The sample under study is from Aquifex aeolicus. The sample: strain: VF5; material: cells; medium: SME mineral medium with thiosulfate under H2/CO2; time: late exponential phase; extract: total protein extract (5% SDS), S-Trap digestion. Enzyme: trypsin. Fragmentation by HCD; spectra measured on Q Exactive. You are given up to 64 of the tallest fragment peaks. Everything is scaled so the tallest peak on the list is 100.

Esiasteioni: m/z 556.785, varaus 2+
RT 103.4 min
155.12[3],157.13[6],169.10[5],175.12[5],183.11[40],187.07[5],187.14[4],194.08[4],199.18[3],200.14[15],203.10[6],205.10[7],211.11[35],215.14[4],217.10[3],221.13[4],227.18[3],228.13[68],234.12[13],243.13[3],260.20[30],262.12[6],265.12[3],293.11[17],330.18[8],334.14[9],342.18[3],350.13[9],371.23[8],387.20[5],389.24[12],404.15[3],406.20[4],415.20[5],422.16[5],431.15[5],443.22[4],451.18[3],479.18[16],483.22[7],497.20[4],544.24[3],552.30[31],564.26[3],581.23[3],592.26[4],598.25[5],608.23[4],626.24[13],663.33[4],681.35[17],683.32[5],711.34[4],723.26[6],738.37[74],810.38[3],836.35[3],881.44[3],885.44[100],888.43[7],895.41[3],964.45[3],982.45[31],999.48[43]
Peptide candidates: {"LNFGEYEIK": "near certain"}
PTMs: none; Elemental formula: C52H77N11O16; Cleavages seen: 7 of 8; Species: Aquifex aeolicus; Order taken from the database: I8-K9
Marked peaks:
260.20 → y(2)
389.24 → y(3)
552.30 → y(4)
681.35 → y(5)
738.37 → y(6)
885.44 → y(7)
443.22 → y(7)^2
999.48 → y(8)
228.13 → b(2)
371.23 → y(3)-H2O
663.33 → y(5)-H2O
982.45 → y(8)-NH3
211.11 → b(2)-NH3
415.20 → b(4)-NH3
544.24 → b(5)-NH3
836.35 → b(7)-NH3
200.14 → a(2)
187.07 → internal GE
205.10 → internal FG
215.14 → internal EI-CO
234.12 → internal NF-CO
243.13 → internal EI
262.12 → internal NF
265.12 → internal EY-CO
293.11 → internal EY
334.14 → internal FGE
350.13 → internal GEY
404.15 → internal EYE-H2O
406.20 → internal YEI
422.16 → internal EYE
479.18 → internal GEYE
497.20 → internal FGEY